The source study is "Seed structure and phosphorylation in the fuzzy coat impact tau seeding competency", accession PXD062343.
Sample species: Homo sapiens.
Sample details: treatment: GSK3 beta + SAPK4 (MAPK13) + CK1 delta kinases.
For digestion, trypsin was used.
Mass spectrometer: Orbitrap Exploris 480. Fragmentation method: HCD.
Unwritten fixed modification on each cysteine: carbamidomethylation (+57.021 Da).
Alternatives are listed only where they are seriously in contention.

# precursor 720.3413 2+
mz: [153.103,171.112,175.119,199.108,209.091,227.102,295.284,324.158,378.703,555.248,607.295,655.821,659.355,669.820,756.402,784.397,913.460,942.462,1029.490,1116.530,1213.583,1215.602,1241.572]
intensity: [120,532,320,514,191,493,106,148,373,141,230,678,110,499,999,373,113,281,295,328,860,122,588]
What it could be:
  [Formyl]-TPPSSGEPPKSGDR - 0.55
  T[Formyl]PPSSGEPPKSGDR - 0.30
Localization is not certain.
Source protein: Microtubule-associated protein tau (MAPT, P10636) | Position in protein: 498-511
Fragment matches for the leading candidate:
| m/z | ion |
|---|---|
| 175.119 | y1 |
| 659.355 | y6 |
| 756.402 | y7 |
| 378.703 | y7++ |
| 942.462 | y9 |
| 1029.490 | y10 |
| 1116.530 | y11 |
| 1213.583 | y12 |
| 607.295 | y12++ |
| 655.821 | y13++ |
| 227.102 | b2 |
| 324.158 | b3 |
| 555.248 | b6 |
| 209.091 | b2-H2O |
| 199.108 | a2 |